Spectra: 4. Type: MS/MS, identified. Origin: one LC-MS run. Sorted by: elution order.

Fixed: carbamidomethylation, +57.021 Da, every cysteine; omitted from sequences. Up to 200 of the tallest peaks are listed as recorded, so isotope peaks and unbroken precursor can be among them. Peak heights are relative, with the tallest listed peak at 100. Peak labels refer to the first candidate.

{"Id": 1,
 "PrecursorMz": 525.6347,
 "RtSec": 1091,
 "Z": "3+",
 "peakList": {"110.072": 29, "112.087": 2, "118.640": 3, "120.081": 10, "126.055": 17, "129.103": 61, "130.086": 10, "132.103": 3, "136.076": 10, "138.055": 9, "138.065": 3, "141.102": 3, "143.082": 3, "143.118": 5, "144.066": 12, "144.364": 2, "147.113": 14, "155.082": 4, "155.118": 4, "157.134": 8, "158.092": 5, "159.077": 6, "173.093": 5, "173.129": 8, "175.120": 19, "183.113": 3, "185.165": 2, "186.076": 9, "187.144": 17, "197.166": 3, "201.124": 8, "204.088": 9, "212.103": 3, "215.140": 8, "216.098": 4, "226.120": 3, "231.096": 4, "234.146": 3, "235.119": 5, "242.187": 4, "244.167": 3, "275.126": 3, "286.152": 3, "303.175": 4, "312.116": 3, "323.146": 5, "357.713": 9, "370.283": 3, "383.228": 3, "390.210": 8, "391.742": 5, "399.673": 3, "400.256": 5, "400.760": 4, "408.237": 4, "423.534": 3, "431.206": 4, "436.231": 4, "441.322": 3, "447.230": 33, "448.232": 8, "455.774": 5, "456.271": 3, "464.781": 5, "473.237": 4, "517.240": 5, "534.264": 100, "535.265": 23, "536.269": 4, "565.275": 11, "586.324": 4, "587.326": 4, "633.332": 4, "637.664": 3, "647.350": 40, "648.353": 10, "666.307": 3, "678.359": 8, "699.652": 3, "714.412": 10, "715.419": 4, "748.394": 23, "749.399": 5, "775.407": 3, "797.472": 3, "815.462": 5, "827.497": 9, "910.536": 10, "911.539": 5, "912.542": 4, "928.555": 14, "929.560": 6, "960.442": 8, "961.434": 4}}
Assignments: y5 (534.264); y6 (647.350); y4 (447.230); y5+i (535.265); y7 (748.394); y1 (175.120); int(LT-CO) (187.144); b9 (928.555); b9-H2O (910.536); b7 (714.412); y6+i (648.353); b7^2 (357.713); b8 (827.497); y3 (390.210); int(LT) (215.140); y4+i (448.232); int(LS) (201.124); int(LS-CO) (173.129); int(TG) (159.077); b9+i (929.560); b9-H2O^2 (455.774); y1-NH3 (158.092); b9-H2O+i (911.539); b9^2 (464.781); y7+i (749.399); y5-NH3 (517.240); int(AT) (173.093); int(SQ) (216.098); b7+i (715.419); y5+2i (536.269); int(AT-H2O) (155.082); b2 (242.187); b9-H2O+2i (912.542); y2 (303.175); b3 (370.283); b4 (441.322); int(LS-H2O) (183.113); y2-NH3 (286.152); imm. R-NH3 (112.087)
Putative IDs:
1. KIKATGDLTLSGSQR, 0.99
Precursor error: +2.2 ppm
Explained intensity: 55%
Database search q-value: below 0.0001
From protein: Apolipophorins (Q9U943)

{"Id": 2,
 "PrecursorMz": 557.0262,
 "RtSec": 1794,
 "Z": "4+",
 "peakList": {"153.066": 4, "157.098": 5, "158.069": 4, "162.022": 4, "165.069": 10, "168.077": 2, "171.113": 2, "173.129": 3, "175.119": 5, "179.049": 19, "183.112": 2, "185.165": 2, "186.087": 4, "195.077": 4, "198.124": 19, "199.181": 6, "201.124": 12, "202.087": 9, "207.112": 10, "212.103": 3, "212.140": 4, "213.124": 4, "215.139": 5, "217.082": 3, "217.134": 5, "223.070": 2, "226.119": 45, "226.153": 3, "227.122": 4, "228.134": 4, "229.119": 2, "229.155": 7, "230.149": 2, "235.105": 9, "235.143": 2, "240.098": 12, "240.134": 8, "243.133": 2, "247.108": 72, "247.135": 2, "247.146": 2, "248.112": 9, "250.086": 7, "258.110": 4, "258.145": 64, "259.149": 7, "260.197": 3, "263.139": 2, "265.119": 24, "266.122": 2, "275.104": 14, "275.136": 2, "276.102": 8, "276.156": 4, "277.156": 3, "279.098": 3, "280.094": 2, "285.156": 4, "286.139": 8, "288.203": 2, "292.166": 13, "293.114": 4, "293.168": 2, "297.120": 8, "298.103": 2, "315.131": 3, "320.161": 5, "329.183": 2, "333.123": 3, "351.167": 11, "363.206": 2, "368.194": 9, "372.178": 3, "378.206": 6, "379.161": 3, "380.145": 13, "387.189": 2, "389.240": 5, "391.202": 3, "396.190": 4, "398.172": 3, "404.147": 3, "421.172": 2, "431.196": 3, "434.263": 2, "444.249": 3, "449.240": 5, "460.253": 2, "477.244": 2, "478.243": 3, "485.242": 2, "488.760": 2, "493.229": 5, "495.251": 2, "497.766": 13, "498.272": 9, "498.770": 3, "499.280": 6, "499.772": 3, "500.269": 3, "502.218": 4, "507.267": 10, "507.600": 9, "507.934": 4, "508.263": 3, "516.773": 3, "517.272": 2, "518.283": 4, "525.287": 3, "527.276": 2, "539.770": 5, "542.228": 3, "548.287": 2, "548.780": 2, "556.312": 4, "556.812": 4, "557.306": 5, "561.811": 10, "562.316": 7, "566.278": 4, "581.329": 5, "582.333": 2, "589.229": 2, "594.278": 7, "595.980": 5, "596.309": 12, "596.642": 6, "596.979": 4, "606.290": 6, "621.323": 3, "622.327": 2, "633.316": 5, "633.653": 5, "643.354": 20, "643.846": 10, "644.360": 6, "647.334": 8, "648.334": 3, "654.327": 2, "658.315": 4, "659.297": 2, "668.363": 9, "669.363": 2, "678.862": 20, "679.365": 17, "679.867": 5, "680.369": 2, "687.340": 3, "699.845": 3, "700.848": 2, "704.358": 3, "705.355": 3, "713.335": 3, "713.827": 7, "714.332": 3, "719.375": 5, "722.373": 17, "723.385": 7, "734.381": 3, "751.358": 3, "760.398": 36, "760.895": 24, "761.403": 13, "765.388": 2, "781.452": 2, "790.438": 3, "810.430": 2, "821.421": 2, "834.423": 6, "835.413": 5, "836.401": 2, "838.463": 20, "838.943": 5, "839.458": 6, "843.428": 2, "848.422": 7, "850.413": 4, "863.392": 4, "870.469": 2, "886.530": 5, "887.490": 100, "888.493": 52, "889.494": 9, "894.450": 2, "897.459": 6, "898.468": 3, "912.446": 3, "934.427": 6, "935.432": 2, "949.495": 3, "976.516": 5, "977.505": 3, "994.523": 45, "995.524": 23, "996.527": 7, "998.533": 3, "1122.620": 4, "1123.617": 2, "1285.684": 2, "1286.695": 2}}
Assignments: y2-H2O (258.145); y8 (994.523); a2 (265.119); y8+i (995.524); y10^2 (643.354); y11^2 (678.862); y11^2+i (679.365); b2-H2O (275.104); y8^2 (497.766); y9^2 (561.811); y12^3 (507.267); y8^2+i (498.272); y12^3+i (507.600); int(EQG-H2O) (297.120); y5 (647.334); y2-H2O+i (259.149); y8+2i (996.527); y9^2+i (562.316); y7 (897.459); int(PHIEE) (606.290); int(PHIEEL) (719.375); int(GVY) (320.161); y11^2+2i (679.867); y8-H2O (976.516); y3 (389.240); y7^2 (449.240); y9 (1122.620); y4 (518.283); b2 (293.114); int(QGV) (285.156); y12^3+2i (507.934); y2 (276.156); b3-H2O (404.147); int(EQG) (315.131); y5+i (648.334); int(YAY) (398.172); y8^2+2i (498.770); int(IEE) (372.178); y8-NH3 (977.505); y4-H2O (500.269); y7+i (898.468); a2+i (266.122); y9+i (1123.617); int(YEQ) (421.172); int(PHIE) (477.244); y10 (1285.684); y11^2+3i (680.369); b5-H2O (589.229); y8-H2O^2 (488.760); int(AYKP) (460.253); y10+i (1286.695); int(AYK) (363.206)
Putative IDs:
1. EYEQGVYAYKPHIEELEK, 0.99
Precursor error: +3.1 ppm
Explained intensity: 30%
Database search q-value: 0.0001
From protein: Alpha-actinin, sarcomeric (GEV33_004928, A0A8J6LF96)

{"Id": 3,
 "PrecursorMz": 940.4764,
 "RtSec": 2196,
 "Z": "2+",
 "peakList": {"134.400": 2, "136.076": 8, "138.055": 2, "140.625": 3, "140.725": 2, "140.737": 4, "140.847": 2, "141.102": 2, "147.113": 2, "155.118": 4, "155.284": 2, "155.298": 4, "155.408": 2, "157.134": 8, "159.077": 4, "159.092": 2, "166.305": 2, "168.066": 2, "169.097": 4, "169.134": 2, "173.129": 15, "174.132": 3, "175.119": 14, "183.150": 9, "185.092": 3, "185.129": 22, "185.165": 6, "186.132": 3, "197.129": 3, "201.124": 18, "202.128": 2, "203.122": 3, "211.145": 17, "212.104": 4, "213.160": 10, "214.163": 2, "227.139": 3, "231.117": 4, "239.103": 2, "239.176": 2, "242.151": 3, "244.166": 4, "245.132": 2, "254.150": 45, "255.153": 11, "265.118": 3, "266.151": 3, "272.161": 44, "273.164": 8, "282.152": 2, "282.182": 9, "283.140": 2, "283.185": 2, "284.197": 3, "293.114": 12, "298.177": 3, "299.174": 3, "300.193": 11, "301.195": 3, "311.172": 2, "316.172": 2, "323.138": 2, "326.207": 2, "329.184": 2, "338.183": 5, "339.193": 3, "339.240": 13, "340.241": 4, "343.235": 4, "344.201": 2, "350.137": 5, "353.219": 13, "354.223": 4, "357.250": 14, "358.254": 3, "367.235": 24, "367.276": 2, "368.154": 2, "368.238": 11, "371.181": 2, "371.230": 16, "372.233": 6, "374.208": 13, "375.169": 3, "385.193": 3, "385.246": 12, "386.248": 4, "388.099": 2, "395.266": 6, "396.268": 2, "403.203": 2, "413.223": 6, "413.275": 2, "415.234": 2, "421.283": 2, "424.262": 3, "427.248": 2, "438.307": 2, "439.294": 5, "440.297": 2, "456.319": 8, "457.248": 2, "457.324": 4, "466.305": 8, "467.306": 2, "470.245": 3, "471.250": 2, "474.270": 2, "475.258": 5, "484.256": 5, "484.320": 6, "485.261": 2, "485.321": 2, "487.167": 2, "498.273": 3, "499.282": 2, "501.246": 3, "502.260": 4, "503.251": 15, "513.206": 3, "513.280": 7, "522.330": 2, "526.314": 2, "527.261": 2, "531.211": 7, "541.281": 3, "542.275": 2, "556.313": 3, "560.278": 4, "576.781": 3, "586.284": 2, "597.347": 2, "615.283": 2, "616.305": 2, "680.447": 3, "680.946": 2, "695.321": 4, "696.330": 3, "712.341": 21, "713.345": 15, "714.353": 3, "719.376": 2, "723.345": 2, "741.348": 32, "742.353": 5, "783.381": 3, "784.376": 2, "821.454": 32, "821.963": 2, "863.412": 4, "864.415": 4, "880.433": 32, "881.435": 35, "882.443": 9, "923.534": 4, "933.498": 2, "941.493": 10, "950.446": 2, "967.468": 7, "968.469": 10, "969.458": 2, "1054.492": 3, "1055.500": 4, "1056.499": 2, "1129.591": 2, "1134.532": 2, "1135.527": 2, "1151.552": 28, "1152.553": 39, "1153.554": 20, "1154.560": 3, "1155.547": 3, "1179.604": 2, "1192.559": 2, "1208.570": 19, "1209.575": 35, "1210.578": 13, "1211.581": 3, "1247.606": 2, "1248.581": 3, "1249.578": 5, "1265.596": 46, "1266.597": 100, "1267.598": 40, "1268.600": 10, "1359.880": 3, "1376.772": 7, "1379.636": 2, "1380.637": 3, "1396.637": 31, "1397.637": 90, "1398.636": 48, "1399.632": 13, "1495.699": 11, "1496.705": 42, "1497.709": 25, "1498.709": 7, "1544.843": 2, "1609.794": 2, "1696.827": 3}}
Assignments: y12 (1265.596); b3-H2O (254.150); b3 (272.161); y10+i (1152.553); y7+i (881.435); y7 (880.433); y13 (1396.637); y10 (1151.552); b4-H2O (367.235); b2 (185.129); y5 (712.341); y10+2i (1153.554); y11 (1208.570); int(ASIV) (371.230); y5+i (713.345); y1 (175.119); a4 (357.250); b4 (385.246); int(SIV) (300.193); b3-H2O+i (255.153); b4-H2O+i (368.238); y14 (1495.699); y7+2i (882.443); int(SIV-H2O) (282.182); b3+i (273.164); imm. Y (136.076); a2 (157.134); b5-H2O (466.305); y8 (967.468); int(ASIV)+i (372.233); y2 (338.183); y7-NH3 (863.412); a3 (244.166); y7-NH3+i (864.415); b4+i (386.248); y5-NH3 (695.321); int(GGP) (212.104); y5+2i (714.353); y3 (501.246); y5-NH3+i (696.330); a4+i (358.254); b2+i (186.132); y9 (1054.492); int(SIV)+i (301.195); int(PNY) (375.169); y10+3i (1154.560); y6 (783.381); int(PAP) (266.151); b6-H2O (597.347); int(APN) (283.140); int(SIV-H2O)+i (283.185); y10-NH3+i (1135.527); y10-NH3 (1134.532); b5-H2O+i (467.306); y8-NH3 (950.446); int(IVM) (344.201)
Putative IDs:
1. LASIVMGGPSSPAPNYYR, 0.99
Precursor error: +4.5 ppm
Explained intensity: 40%
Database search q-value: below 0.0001
From protein: Juvenile hormone binding protein (Q94607)

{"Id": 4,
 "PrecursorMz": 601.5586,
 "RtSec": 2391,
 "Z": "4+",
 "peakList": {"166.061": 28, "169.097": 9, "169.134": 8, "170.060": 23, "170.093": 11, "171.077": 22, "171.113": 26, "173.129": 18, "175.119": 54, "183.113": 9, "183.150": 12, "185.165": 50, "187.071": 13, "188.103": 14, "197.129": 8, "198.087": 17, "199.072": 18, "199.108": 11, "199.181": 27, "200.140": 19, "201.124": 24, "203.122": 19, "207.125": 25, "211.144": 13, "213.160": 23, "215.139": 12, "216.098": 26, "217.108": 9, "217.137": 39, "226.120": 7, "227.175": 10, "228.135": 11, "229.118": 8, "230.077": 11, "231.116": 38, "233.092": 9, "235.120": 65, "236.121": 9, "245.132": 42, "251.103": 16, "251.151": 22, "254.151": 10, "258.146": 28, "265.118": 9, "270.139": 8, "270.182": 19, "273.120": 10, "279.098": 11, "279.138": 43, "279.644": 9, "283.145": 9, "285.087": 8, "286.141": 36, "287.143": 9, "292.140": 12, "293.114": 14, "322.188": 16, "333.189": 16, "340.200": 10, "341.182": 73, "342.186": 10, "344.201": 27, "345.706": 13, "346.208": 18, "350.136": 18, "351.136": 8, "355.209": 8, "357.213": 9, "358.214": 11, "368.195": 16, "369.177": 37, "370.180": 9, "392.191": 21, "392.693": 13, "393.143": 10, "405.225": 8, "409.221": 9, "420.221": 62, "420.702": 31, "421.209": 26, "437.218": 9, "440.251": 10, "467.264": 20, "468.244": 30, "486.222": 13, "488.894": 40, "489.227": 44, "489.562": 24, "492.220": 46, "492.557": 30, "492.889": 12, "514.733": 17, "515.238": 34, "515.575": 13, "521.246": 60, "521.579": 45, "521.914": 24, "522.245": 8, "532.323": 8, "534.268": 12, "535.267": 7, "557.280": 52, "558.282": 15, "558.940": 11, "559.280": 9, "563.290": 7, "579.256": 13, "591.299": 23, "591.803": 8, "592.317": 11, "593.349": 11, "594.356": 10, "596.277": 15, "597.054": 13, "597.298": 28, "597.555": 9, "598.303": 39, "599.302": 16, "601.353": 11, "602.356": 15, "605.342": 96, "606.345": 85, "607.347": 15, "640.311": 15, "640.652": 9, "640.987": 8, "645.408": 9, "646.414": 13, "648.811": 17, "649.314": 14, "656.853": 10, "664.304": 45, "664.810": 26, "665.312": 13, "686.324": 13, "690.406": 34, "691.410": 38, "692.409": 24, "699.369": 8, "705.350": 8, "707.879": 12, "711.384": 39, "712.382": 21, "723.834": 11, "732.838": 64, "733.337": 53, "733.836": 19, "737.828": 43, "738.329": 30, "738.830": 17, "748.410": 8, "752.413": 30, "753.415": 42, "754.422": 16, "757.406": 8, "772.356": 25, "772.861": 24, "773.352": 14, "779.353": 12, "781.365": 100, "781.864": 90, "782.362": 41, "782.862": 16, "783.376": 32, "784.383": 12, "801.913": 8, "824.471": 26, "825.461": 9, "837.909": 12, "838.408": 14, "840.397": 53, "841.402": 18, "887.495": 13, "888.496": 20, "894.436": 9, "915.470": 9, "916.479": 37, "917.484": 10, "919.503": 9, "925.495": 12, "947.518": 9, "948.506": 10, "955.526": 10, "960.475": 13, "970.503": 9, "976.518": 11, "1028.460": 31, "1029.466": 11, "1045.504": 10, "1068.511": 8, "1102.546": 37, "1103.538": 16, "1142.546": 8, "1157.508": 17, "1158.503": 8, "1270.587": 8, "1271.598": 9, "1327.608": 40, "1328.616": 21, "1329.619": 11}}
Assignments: y15^2 (781.365); y15^2+i (781.864); int(PH) (235.120); y14^2 (732.838); y4 (420.221); y15^3 (521.246); y1 (175.119); y14^2+i (733.337); y8 (840.397); y5 (557.280); int(LV-CO) (185.165); y15^3+i (521.579); y13^2 (664.304); y14^3+i (489.227); int(ML) (245.132); y15^2+2i (782.362); y13 (1327.608); y14^3 (488.894); b6-H2O (598.303); int(ML-CO) (217.137); b7-H2O (711.384); int(VM) (231.116); b4-NH3 (369.177); y7 (783.376); y10 (1028.460); y8^2 (420.702); b5-NH3 (468.244); parent-NH3^4 (597.298); int(SGL) (258.146); int(LVM) (344.201); int(LL-CO) (199.181); b2 (216.098); int(GL) (171.113); y13^2+i (664.810); b8-H2O (824.471); y15-H2O^2 (772.356); int(PH-CO) (207.125); y14^3+2i (489.562); y15^3+2i (521.914); y15-H2O^2+i (772.861); int(LV) (213.160); y7^2 (392.191); b7-H2O+i (712.382); y13+i (1328.616); b5-H2O (467.264); int(GLV) (270.182); int(VM-CO) (203.122); y14^2+2i (733.836); y8+i (841.402); b2-NH3 (199.072); b2-H2O (198.087); y10^2 (514.733); y11 (1157.508); y15^2+3i (782.862); b6-H2O+i (599.302); y3 (333.189); b4-H2O (368.195); y18^3 (640.311); y5+i (558.282); y16^2+i (838.408); a2 (188.103); y7^2+i (392.693); y13^2+2i (665.312); y6 (686.324); int(EG) (187.071); y11^2 (579.256); int(LP) (211.144); parent-H2O^4 (597.054); y9^2 (486.222); int(LP-CO) (183.150); int(PHG) (292.140); y16^2 (837.909); y7+i (784.383); b14-H2O^2 (707.879); int(PHGLE) (534.268); y10+i (1029.466); y13+2i (1329.619); y14-H2O^2 (723.834); int(MLL) (358.214); y16^3 (558.940); int(LL) (227.175); b3 (273.120); b8-NH3 (825.461); y12+i (1271.598); int(PH)+i (236.121); y5+2i (559.280); b4-NH3+i (370.180); int(SGLV) (357.213); int(HGLE) (437.218); y18^3+i (640.652); y15^3+3i (522.245); y11+i (1158.503); y18^3+2i (640.987); y12 (1270.587); int(LPHG) (405.225); y5-H2O^2 (270.139); b16-H2O^2 (801.913); int(PHGLE)+i (535.267)
Putative IDs:
1. QSGLVMLLPHGLEGMGPEHSSAR, 0.99
Precursor error: +9.1 ppm
Explained intensity: 57%
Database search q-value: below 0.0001
From protein: DNA-directed RNA polymerase subunit beta (GEV33_014075, A0A8J6GZ05)

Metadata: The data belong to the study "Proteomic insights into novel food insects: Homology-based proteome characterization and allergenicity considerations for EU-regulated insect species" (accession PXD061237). Six edible insect species were profiled by nanoflow LC-MS/MS to build homology-based protein databases and detect allergens. The design compares species rather than treatments. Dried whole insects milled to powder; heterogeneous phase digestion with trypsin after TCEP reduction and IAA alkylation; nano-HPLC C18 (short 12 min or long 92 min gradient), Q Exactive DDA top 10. The sample: material: dried whole insect powder. Protease for the digest: trypsin. Instrument of acquisition: Q Exactive HF.